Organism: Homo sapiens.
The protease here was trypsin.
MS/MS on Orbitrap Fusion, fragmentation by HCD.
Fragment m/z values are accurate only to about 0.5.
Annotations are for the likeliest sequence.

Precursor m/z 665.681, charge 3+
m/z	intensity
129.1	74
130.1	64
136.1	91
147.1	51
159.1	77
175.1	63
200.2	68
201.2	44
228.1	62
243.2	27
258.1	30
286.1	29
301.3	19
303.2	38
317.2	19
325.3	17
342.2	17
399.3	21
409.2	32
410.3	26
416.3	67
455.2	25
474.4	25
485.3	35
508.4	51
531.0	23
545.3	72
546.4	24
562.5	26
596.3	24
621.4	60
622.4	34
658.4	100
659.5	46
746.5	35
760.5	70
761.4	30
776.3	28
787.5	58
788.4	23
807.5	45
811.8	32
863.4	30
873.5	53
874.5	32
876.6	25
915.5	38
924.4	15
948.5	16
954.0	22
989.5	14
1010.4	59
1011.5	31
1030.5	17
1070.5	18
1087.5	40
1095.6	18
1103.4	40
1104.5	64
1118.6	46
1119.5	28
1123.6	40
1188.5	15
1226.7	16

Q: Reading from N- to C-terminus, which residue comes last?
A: Arginine, symbol R.

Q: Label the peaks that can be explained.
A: {"y1": 175.1, "y2": 303.2, "y3": 416.3, "y4": 545.3, "y5": 658.4, "y6": 787.5, "y7": 915.5, "y8": 1030.5, "y9": 1087.5, "y10": 1188.5, "b4": 409.2, "b5": 508.4, "b6": 621.4, "b7": 807.5, "b8^2": 455.2, "y2-NH3": 286.1, "y3-NH3": 399.3, "y9-NH3": 1070.5, "b9-H2O^2": 474.4, "b11-NH3^2 or b11-H2O^2": 596.3, "y4 iso1": 546.4, "y5 iso1": 659.5, "y6 iso1": 788.4}

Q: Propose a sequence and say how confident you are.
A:
1) GTHIVLWTGDQELELQR (99%)

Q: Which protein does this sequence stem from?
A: Protein timeless homolog (TIMELESS, Q9UNS1), residues 883 to 899.

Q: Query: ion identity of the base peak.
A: It is y5 at m/z 658.4: the last 5 residues (LELQR), charge 1+.